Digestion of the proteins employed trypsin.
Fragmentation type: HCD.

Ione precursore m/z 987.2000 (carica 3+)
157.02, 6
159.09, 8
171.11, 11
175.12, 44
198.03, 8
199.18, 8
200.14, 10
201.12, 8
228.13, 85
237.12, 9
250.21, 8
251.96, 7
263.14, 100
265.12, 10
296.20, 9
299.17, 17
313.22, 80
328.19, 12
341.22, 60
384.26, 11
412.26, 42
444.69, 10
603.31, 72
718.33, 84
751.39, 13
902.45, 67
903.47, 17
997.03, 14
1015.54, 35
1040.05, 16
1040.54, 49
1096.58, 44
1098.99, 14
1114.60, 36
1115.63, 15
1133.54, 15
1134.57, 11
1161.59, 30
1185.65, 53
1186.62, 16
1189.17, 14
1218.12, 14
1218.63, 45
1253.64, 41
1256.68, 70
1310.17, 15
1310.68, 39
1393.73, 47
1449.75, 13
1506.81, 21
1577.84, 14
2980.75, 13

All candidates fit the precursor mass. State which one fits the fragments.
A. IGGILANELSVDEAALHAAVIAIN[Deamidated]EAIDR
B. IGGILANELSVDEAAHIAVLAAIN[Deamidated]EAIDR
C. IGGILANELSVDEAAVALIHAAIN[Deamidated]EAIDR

A

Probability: 99%
Ions assigned: 171.11 is b2 | 175.12 is y1 | 200.14 is a3 | 201.12 is LS internal | 228.13 is b3 | 299.17 is LAN internal | 313.22 is a4 | 341.22 is b4 | 412.26 is ILAN internal | 603.31 is y5 | 718.33 is y6 | 751.39 is b8-NH3 | 902.45 is y8 | 1015.54 is y9 | 1040.05 is y20++ | 1096.58 is y21++ | 1114.60 is y10 | 1185.65 is y11 | 1218.12 is y23++ | 1253.64 is y24++ | 1256.68 is y12 | 1310.17 is y25++ | 1393.73 is y13 | 1506.81 is y14 | 1577.84 is y15